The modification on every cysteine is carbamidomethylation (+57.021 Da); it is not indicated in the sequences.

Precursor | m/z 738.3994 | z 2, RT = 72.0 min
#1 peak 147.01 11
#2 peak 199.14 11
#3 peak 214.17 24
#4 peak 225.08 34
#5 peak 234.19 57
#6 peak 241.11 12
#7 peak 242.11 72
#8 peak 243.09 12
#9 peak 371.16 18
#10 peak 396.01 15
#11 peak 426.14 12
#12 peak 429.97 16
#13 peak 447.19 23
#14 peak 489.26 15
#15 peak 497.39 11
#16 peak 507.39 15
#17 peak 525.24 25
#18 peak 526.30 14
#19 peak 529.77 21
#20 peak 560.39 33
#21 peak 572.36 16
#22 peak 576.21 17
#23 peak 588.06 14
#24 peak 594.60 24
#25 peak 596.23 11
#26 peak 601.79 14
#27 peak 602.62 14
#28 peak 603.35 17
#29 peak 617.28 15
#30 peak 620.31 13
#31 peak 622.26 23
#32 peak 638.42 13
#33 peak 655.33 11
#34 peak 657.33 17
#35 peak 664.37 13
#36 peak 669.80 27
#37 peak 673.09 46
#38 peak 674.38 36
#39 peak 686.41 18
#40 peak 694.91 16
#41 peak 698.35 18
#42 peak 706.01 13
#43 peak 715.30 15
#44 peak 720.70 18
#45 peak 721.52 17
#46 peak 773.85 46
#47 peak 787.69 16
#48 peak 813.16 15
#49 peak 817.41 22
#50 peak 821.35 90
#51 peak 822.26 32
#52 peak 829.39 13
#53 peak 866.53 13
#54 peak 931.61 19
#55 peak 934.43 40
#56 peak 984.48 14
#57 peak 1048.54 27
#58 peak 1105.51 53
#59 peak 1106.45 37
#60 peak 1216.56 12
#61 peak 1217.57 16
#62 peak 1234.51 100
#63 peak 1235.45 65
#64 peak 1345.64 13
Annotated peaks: 147.01 y1; 214.17 a2; 225.08 b2-NH3; 234.19 y2; 242.11 b2; 371.16 b3; 447.19 y4; 525.24 b5-NH3; 560.39 y5; 655.33 b6; 657.33 y6-NH3; 674.38 y6; 821.35 y7; 822.26 y7 M+1; 934.43 y8; 1048.54 y9; 1105.51 y10; 1106.45 y10 M+1; 1216.56 y11-H2O; 1217.57 y11-NH3; 1234.51 y11; 1235.45 y11 M+1; 1345.64 y12-NH3
Assignment: IQEGNLFNLNVSK
Match probability: 99%
Alternatives: none close
PTMs: none | Explained intensity: 55% | Bonds covered: 10 of 12 | From protein: Ribonuclease HI (rnhA, D6GSG0) | Species: Filifactor alocis

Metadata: The sample derives from Filifactor alocis. Conditions of this sample: material: cells; medium: fastidious anaerobe agar; time: 3 days; extract: tryptic digest (PreOmics iST). Cleaved with trypsin. The instrument in this experiment was Orbitrap Fusion; ions were fragmented by HCD. MS2 resolution: low (0.5 m/z tolerance).